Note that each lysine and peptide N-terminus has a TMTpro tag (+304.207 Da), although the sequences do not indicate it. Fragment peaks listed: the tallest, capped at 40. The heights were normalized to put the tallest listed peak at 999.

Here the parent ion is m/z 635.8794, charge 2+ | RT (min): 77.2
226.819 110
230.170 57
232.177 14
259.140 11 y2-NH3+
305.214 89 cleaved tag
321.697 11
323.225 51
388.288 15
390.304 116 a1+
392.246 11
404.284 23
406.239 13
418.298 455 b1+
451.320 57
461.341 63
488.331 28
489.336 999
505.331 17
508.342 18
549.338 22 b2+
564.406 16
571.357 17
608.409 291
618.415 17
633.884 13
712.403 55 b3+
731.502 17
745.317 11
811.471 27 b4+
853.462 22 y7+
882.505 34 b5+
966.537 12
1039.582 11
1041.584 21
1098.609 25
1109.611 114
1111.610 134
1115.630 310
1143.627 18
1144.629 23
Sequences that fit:
#1 LMYVALTR - 98%
Mods: only the fixed ones; Chemical formula: C52[13C]7H100N12[15N]2O14S; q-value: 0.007

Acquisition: The sample was digested using trypsin. The instrument in this experiment was Orbitrap Fusion Lumos.